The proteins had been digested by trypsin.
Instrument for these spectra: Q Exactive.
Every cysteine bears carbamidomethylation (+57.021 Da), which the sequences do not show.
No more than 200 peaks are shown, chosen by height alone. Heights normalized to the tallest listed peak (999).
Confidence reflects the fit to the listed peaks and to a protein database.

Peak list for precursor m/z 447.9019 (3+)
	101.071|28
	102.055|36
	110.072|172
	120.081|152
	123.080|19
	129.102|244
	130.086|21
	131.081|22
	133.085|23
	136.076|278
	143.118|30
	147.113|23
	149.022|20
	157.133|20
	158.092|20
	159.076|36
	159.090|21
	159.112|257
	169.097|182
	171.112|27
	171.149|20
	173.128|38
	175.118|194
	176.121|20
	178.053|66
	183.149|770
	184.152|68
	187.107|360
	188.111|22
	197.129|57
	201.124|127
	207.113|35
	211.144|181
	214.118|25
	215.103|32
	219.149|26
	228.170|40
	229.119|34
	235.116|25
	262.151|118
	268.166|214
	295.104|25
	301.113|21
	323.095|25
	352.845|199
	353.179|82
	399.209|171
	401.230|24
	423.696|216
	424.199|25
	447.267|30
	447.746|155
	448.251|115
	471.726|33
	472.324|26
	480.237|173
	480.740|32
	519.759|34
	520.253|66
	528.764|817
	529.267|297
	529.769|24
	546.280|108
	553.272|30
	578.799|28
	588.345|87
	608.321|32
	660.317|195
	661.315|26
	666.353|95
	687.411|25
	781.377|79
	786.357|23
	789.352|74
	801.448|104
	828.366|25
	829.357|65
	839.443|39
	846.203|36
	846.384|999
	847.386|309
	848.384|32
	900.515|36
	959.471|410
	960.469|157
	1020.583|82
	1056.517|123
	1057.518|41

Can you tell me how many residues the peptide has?
The peptide is 12 residues long.

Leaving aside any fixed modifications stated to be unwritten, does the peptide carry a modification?
Nope.

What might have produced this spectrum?
VSVPLGENFHSR, probability 99%

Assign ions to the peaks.
y1 = 175.118, y2 = 262.151, y3 = 399.209, y4 = 546.280, y5 = 660.317, y7 = 846.384, y7(2+) = 423.696, y8 = 959.471, y8(2+) = 480.237, y9 = 1056.517, y9(2+) = 528.764, y9(3+) = 352.845, b2 = 187.107, y1-NH3 = 158.092, y7-H2O = 828.366, y7-NH3 = 829.357, y8-NH3(2+) = 471.726, y9-H2O(2+) = 519.759, y9-NH3(2+) = 520.253, b2-H2O = 169.097, b3-H2O = 268.166, a2 = 159.112, int(LG-CO) = 143.118, int(LG) = 171.112, int(PL-CO) = 183.149, int(VP) = 197.129, int(PL) = 211.144, int(GEN) = 301.113, imm E = 102.055, imm H = 110.072, imm F = 120.081, y1 M+1 = 176.121, int(PL-CO) M+1 = 184.152, b2 M+1 = 188.111, y9(3+) M+1 = 353.179, y7(2+) M+1 = 424.199, y8(2+) M+1 = 480.740, y9(2+) M+1 = 529.267, y9(2+) M+2 = 529.769, y5 M+1 = 661.315, y7 M+1 = 847.386, y7 M+2 = 848.384, y8 M+1 = 960.469, y9 M+1 = 1057.518